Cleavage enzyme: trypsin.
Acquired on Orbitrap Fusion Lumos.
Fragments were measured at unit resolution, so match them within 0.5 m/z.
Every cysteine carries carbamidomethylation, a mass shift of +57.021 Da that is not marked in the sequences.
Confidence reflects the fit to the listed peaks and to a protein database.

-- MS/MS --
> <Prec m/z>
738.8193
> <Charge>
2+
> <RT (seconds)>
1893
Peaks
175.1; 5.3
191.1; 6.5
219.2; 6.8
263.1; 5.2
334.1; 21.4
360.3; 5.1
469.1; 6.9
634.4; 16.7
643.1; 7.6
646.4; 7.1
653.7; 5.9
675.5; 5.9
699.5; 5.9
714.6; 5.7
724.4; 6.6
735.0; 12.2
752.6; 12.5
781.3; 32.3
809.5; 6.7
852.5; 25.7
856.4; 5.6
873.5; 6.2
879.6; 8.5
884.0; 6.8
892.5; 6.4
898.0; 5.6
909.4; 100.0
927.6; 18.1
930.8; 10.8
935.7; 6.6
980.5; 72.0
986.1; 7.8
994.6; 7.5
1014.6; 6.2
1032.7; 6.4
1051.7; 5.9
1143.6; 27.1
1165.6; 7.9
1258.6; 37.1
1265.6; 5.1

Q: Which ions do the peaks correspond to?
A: 175.1 (y1), 360.3 (y3), 634.4 (y5), 781.3 (y6), 852.5 (y7), 909.4 (y8), 980.5 (y9), 1143.6 (y10), 1258.6 (y11), 219.2 (b2), 334.1 (b3), 892.5 (y8-NH3), 191.1 (a2)

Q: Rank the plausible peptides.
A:
1) AFDYAGAFCNANR: 0.99